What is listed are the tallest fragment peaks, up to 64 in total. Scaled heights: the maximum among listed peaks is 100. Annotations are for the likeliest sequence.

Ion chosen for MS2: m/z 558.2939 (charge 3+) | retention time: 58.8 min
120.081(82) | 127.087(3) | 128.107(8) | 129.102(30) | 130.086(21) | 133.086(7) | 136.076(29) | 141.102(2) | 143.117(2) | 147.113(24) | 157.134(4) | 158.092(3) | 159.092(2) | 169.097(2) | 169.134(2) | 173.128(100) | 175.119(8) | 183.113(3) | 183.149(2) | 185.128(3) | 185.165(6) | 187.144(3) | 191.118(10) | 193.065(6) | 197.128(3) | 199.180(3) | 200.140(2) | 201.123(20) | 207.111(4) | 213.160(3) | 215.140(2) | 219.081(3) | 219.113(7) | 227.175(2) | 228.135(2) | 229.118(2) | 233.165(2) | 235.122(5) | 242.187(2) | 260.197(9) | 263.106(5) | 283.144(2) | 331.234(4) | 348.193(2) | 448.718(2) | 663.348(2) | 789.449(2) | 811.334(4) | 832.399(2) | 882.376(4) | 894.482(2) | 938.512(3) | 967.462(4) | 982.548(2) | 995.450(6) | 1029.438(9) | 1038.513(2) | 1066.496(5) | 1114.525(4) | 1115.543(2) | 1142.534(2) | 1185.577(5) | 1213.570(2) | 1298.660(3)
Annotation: 147.113 (y(1) +K) | 260.197 (y(2) +L) | 331.234 (y(3) +A) | 663.348 (y(11)++) | 201.123 (b(2) +SL) | 348.193 (b(3) +F) | 129.102 (y(1)-H2O) | 130.086 (y(1)-NH3) | 242.187 (y(2)-H2O) | 183.113 (b(2)-H2O) | 173.128 (a(2)) | 157.134 (internal IA-CO) | 185.128 (internal IA) | 191.118 (internal FA-CO) | 200.140 (internal NI-CO) | 219.113 (internal FA) | 228.135 (internal NI) | 120.081 (immonium F) | 136.076 (immonium Y)
Putative peptide: SLFAYFDRDNIALK
Confidence in the match: 0.70
Could also be: none found
Precursor neutral mass: 1671.860 Da

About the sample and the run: Proteins were digested with trypsin. Note that fragmentation was by HCD.